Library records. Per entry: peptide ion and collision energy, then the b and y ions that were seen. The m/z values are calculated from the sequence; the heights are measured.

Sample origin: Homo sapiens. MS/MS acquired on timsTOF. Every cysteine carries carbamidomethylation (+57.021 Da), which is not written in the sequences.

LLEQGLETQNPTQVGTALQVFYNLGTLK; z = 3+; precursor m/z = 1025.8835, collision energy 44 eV
356.218,21%[b3] 418.266,63%[y4] 484.277,41%[b4] 531.350,100%[y5] 541.298,24%[b5]
591.830,41%[y10^2+] 645.393,41%[y6] 654.382,32%[b6] 783.425,32%[b7] 808.456,46%[y7]
812.459,77%[y15^2+] 876.488,93%[y16^2+] 884.472,34%[b8] 955.525,35%[y8] 975.538,43%[y18^2+]
1012.531,22%[b9] 1032.560,33%[y19^2+] 1054.593,48%[y9] 1126.574,37%[b10] 1182.652,46%[y10]
1211.634,23%[y22^2+] 1295.736,18%[y11] 1296.687,33%[y24^2+] 1324.674,29%[b12] 1366.773,25%[y12]
1524.842,14%[y14] 1551.801,25%[b14]

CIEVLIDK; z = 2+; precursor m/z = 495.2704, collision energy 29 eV
262.140,13%[y2] 274.122,11%[b2] 375.224,11%[y3] 403.165,45%[b3] 488.308,20%[y4]
502.233,10%[b4] 587.376,11%[y5] 615.317,12%[b5] 716.419,100%[y6] 829.503,20%[y7]

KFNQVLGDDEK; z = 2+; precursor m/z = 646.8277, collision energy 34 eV
276.171,48%[b2] 391.182,32%[y3] 506.209,100%[y4] 518.272,30%[b4] 563.231,64%[y5]
617.341,14%[b5] 676.315,23%[y6] 730.425,53%[b6] 775.383,19%[y7] 787.446,41%[b7]
902.473,37%[b8] 903.442,18%[y8] 1017.485,27%[y9] 1017.500,34%[b9] 1146.543,30%[b10]
1164.553,38%[y10]

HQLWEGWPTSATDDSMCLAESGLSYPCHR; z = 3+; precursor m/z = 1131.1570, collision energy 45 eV
379.209,51%[b3] 565.288,25%[b4] 569.261,71%[y4] 638.791,100%[y11^2+] 694.331,24%[b5]
695.333,60%[y12^2+] 732.325,21%[y5] 751.352,31%[b6] 755.341,20%[b13^2+] 937.432,28%[b7]
989.462,17%[y8] 1135.532,29%[b9] 1222.564,55%[b10] 1230.515,35%[b22^2+] 1276.574,47%[y11]
1349.570,38%[y24^2+] 1394.649,38%[b12] 1414.091,34%[y25^2+] 1507.131,43%[y26^2+] 1549.689,34%[y13]

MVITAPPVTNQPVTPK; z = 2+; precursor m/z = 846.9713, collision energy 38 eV
231.116,48%[b2] 344.200,32%[b3] 345.213,44%[y3] 444.282,15%[y4] 445.248,88%[b4]
516.285,58%[b5] 541.334,60%[y5] 613.338,29%[b6] 669.393,42%[y6] 783.436,37%[y7]
809.459,21%[b8] 884.484,37%[y8] 910.507,14%[b9] 983.552,15%[y9] 1080.605,33%[y10]
1152.608,36%[b11] 1177.658,100%[y11] 1248.695,23%[y12] 1249.661,32%[b12] 1349.742,17%[y13]

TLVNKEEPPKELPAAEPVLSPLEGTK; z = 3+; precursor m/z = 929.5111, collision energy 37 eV
520.803,75%[y10^2+] 547.309,19%[y5] 644.361,72%[y6] 685.388,22%[b6] 689.882,67%[b12^2+]
704.888,91%[y14^2+] 731.393,29%[y7] 738.409,52%[b13^2+] 773.927,81%[b14^2+] 809.446,83%[b15^2+]
814.430,37%[b7] 844.477,29%[y8] 873.967,46%[b16^2+] 943.546,100%[y9] 987.051,53%[y19^2+]
1028.570,35%[b19^2+] 1040.599,57%[y10] 1072.086,53%[b20^2+] 1116.094,19%[y21^2+] 1169.641,31%[y11]
1177.154,47%[b22^2+] 1237.163,62%[y23^2+] 1241.676,21%[b23^2+] 1265.674,25%[b11] 1311.715,43%[y13]
1378.758,44%[b12] 1408.768,45%[y14]

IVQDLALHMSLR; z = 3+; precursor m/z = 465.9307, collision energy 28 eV
288.203,52%[y2] 322.171,58%[y5^2+] 375.235,50%[y3] 378.713,58%[y6^2+] 456.245,34%[b4]
470.773,21%[y8^2+] 506.276,40%[y4] 511.279,23%[b9^2+] 528.287,33%[y9^2+] 554.795,65%[b10^2+]
592.316,44%[y10^2+] 641.850,55%[y11^2+] 643.334,87%[y5] 756.419,100%[y6] 827.456,30%[y7]
940.540,26%[y8] 1055.567,19%[y9] 1183.625,14%[y10]